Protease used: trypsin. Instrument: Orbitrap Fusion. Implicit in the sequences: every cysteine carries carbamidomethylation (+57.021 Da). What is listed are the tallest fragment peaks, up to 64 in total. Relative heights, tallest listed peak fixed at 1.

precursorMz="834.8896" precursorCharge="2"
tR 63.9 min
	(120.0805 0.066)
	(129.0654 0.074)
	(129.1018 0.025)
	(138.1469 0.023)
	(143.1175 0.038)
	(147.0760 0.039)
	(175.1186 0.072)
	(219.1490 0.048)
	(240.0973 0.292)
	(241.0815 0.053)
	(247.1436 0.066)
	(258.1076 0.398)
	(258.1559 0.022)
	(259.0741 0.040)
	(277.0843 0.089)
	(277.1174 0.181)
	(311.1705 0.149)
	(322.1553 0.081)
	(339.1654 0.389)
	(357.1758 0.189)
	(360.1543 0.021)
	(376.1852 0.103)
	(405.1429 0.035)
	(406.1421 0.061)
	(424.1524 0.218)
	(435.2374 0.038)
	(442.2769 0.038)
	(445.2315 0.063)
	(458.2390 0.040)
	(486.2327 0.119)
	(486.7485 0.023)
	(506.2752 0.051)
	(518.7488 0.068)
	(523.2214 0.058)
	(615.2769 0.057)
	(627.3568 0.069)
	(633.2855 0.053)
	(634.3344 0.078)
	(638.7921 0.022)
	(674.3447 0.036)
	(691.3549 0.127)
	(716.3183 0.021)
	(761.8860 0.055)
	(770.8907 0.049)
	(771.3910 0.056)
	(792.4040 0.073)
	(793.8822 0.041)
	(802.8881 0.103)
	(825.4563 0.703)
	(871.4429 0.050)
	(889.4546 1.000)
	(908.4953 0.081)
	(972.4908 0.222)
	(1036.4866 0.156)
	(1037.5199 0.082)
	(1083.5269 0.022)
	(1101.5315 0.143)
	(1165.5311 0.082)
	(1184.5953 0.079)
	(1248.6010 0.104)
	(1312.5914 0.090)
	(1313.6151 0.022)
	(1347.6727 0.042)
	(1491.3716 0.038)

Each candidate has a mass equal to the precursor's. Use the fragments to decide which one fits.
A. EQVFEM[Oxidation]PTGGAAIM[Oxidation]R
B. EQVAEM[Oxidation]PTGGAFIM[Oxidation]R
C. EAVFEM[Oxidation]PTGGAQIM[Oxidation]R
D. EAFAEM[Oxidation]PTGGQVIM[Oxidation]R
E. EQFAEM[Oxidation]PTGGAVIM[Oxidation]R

(A)
b and y ions matched: 16 for A, 6 for B, 5 for C, 3 for D and 4 for E.

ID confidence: 99%
Fragment annotation:
m/z 175.1186: y_1
m/z 322.1553: y_2
m/z 435.2374: y_3
m/z 506.2752: y_4
m/z 634.3344: y_6
m/z 691.3549: y_7
m/z 792.4040: y_8
m/z 889.4546: y_9
m/z 445.2315: y_9²⁺
m/z 1036.4866: y_10
m/z 518.7488: y_10²⁺
m/z 1165.5311: y_11
m/z 1312.5914: y_12
m/z 258.1076: b_2
m/z 357.1758: b_3
m/z 633.2855: b_5
m/z 258.1559: y_2-CH4SO
m/z 442.2769: y_4-CH4SO
m/z 627.3568: y_7-CH4SO
m/z 825.4563: y_9-CH4SO
m/z 871.4429: y_9-H2O
m/z 972.4908: y_10-CH4SO
m/z 486.7485: y_10-CH4SO²⁺
m/z 1101.5315: y_11-CH4SO
m/z 1248.6010: y_12-CH4SO
m/z 1347.6727: y_13-CH4SO
m/z 240.0973: b_2-H2O
m/z 241.0815: b_2-NH3
m/z 339.1654: b_3-H2O
m/z 486.2327: b_4-H2O
m/z 615.2769: b_5-H2O
m/z 802.8881: prec-CH4SO²⁺
m/z 129.0654: internal GA
m/z 219.1490: internal VF-CO
m/z 247.1436: internal VF
m/z 259.0741: internal EM[Oxidation]-H2O
m/z 277.0843: internal EM[Oxidation]
m/z 277.1174: internal FE
m/z 376.1852: internal VFE
m/z 406.1421: internal FEM[Oxidation]-H2O
m/z 424.1524: internal FEM[Oxidation]
m/z 523.2214: internal VFEM[Oxidation]
m/z 120.0805: immonium F